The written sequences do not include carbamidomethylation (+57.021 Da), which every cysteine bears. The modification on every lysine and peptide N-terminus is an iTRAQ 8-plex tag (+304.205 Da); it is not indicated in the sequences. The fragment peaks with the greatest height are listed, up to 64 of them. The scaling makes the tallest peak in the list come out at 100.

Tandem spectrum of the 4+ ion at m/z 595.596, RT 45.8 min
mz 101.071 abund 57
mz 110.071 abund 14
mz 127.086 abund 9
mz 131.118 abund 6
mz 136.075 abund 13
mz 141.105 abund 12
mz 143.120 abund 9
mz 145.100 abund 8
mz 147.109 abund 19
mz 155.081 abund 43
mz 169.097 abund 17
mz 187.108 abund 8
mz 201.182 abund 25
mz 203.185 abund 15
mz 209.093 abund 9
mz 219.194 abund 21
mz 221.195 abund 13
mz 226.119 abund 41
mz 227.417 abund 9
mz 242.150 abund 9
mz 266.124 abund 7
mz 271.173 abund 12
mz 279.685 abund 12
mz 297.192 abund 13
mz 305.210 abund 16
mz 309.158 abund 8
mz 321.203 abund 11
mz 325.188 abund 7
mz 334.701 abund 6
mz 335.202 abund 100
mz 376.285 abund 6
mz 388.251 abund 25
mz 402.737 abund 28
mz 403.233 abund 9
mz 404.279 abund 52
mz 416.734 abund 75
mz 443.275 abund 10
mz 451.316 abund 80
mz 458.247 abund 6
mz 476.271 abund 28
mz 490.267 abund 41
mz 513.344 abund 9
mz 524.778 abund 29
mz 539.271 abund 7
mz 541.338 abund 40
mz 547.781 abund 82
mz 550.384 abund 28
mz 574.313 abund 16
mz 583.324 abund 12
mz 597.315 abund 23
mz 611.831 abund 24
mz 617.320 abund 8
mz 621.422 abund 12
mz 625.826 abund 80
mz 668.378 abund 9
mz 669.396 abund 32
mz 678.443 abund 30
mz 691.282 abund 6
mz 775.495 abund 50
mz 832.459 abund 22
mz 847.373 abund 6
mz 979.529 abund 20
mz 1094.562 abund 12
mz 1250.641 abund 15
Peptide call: VHQYFN[Deamidated]VGLIQPGAVK
Chance of being right: 99%
Alternative assignments: n/a
Modifications: deamidation on N6; Cleavages seen: 13 of 15; Precursor neutral mass: 2378.355 Da
Identified fragments: 101.071 is Imm-Q, 110.071 is Imm-H, 127.086 is internal PG-28, 136.075 is Imm-Y, 155.081 is internal PG, 226.119 is internal QP, 242.150 is internal IQ, 266.124 is internal HQ, 271.173 is b2(2+), 305.210 is whole tag, 325.188 is internal PGAV, 335.202 is b3(2+), 376.285 is a1, 388.251 is y5(2+), 404.279 is b1, 416.734 is b4(2+), 451.316 is y1, 490.267 is b5(2+), 513.344 is a2, 539.271 is b6-17(2+), 541.338 is b2, 547.781 is b6(2+), 550.384 is y2, 597.315 is b7(2+), 621.422 is y3, 625.826 is b8(2+), 669.396 is b3, 678.443 is y4, 775.495 is y5, 832.459 is b4, 979.529 is b5, 1094.562 is b6, 1250.641 is b8

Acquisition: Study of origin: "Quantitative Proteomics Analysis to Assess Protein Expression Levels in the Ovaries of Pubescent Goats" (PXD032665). The sample was sourced from Capra hircus. Proteins were digested with trypsin. The experiment used Q Exactive HF as its mass spectrometer.